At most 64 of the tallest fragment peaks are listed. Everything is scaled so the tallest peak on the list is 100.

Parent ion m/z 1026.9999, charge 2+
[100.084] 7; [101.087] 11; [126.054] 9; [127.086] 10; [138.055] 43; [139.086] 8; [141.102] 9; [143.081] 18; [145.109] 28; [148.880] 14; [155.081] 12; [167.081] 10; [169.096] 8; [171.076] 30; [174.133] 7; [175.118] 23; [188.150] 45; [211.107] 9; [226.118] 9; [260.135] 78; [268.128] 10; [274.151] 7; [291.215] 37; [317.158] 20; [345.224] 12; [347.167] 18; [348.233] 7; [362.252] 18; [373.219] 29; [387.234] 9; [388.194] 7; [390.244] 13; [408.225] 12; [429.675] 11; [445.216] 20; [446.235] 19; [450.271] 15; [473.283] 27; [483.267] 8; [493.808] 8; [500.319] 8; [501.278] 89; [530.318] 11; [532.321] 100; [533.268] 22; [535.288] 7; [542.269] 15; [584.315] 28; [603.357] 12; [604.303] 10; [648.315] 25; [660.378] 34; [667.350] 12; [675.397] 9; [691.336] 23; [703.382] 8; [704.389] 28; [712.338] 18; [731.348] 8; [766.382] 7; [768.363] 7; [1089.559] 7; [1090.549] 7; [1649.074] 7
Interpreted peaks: y1 (175.118), y3 (347.167), y4 (446.235), y5 (533.268), y6 (604.303), y7 (691.336), y11 (1089.559), b1 (260.135), b2 (373.219), b3 (501.278), b4 (648.315), b3-H2O (483.267), b4-CH4SO (584.315), b5-H2O (731.348), a2 (345.224), a3 (473.283), intact tag (145.109)
Suggested sequence: (itraq4)-DIQM(ox)TQSPSTLSASVGDR
Certainty: confident
Formula: C80[13C]3H141N24[15N]O33S; Monoisotopic mass: 2051.9915 Da; Explained intensity: 38%; Neutral mass: 2051.985 Da; Stretches of unproven order: T5-S7, P8-L11, G16-D17

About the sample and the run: The sample analysed here came from Homo sapiens. The sample: material: brain vessel tissue; groups in itraq mix: control and three intracranial aneurysm subgroups (pooled). Cleavage enzyme: trypsin. Run on LTQ Orbitrap, fragmented with HCD.